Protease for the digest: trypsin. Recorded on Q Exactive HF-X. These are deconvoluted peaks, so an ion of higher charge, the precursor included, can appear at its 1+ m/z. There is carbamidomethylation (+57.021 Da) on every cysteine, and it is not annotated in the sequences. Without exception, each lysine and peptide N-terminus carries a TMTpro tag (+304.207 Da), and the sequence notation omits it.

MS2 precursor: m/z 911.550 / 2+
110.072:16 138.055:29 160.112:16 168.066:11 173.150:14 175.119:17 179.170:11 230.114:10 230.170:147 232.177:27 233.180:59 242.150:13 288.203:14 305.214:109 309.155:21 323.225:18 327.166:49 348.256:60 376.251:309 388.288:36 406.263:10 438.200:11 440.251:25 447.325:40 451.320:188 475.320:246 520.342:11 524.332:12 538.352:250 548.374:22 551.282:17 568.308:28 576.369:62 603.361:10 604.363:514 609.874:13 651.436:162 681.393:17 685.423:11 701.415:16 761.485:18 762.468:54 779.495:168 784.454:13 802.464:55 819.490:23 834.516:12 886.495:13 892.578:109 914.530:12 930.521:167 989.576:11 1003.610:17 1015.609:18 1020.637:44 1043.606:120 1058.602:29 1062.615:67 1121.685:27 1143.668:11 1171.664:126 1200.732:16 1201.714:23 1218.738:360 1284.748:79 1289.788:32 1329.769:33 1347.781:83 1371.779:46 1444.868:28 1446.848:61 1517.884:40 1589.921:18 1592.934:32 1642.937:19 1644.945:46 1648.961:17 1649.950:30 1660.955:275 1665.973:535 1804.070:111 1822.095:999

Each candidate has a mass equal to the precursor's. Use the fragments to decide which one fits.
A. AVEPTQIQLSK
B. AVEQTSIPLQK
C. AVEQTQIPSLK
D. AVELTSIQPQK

Choose A, AVEPTQIQLSK. Match counts for b and y ions: 21 for A, 9 for B, 11 for C and 9 for D.

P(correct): 0.99
Labelled peaks:
precursor	1822.095
b3	604.363
y8	1218.738
b1	376.251
y2	538.352
b2	475.320
y1	451.320
y4	779.495
b6	930.521
y3	651.436
b8	1171.664
b7	1043.606
intact tag	305.214
y5	892.578
y9	1347.781
b9	1284.748
a3	576.369
y10	1446.848
a1	348.256
b5	802.464
y4-NH3	762.468
int(PTQ)	327.166
b10	1371.779
y6	1020.637
a2	447.325
y9-H2O	1329.769
int(PTQIQ)	568.308
y7	1121.685
int(PTQI)	440.251
y8-NH3	1201.714
int(PTQ-H2O)	309.155
y4-H2O	761.485
a7	1015.609
y6-NH3	1003.610
int(PTQIQL)	681.393
y8-H2O	1200.732
b4	701.415
int(QI)	242.150
b5-H2O	784.454
y8(2+)	609.874
a8	1143.668
y2-H2O	520.342
int(TQ)	230.114